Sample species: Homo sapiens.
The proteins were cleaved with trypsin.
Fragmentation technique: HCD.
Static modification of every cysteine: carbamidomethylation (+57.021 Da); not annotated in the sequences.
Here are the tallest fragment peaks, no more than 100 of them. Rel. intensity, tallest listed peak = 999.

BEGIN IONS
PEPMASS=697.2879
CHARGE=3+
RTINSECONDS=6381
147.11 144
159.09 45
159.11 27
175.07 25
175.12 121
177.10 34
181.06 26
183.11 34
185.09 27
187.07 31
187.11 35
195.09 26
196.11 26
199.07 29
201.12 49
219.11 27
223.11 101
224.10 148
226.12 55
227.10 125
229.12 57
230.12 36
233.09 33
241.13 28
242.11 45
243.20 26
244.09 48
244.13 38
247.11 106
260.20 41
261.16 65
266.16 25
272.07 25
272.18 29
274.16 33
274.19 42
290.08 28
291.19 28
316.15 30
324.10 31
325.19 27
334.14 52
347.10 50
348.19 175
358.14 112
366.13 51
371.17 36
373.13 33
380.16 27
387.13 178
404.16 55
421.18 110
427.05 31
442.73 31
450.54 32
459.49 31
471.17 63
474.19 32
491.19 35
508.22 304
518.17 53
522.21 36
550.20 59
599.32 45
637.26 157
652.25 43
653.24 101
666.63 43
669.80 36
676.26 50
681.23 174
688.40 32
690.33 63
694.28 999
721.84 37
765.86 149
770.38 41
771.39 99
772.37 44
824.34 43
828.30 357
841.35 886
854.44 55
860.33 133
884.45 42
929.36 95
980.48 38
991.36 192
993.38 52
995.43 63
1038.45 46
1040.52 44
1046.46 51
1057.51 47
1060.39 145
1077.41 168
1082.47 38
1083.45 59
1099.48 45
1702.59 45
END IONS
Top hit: MPECYFYSK(carb)FGECSNK
How sure: almost certain, 99%
Modifications: carbamylation on K9 | Formula: C91H128N22O29S3 | Theoretical neutral mass: 2088.8380 Da | Mass error: +1.9 ppm | Intensity explained: 60% | Protein match: Cleavage and polyadenylation specificity factor subunit 4 (CPSF4, O95639) | Position in protein: 93-108 | Organism: Homo sapiens | Measured neutral mass: 2088.842 Da | Residues the ladder does not order: M1-E3, S8-K9
Peaks accounted for: y1+ at 147.11, internal GE at 187.07, internal PE at 227.10, y2-NH3+ at 244.13, y2+ at 261.16, internal EC-H2O at 272.07, internal EC at 290.08, internal CY at 324.10, internal FGE at 334.14, internal GEC at 347.10, y3+ at 348.19, b3+ at 358.14, internal PEC at 387.13, y7++ at 421.18, internal CYF at 471.17, y4-NH3+ at 491.19, y4+ at 508.22, b4+ at 518.17, internal PECY at 550.20, y5+ at 637.26, a5+ at 653.24, y6-H2O+ at 676.26, b5+ at 681.23, y6+ at 694.28, b6+ at 828.30, y7+ at 841.35, internal PECYFY at 860.33, b7+ at 991.36, y8-NH3+ at 995.43, b8-H2O+ at 1060.39, y9-NH3+ at 1082.47, y9+ at 1099.48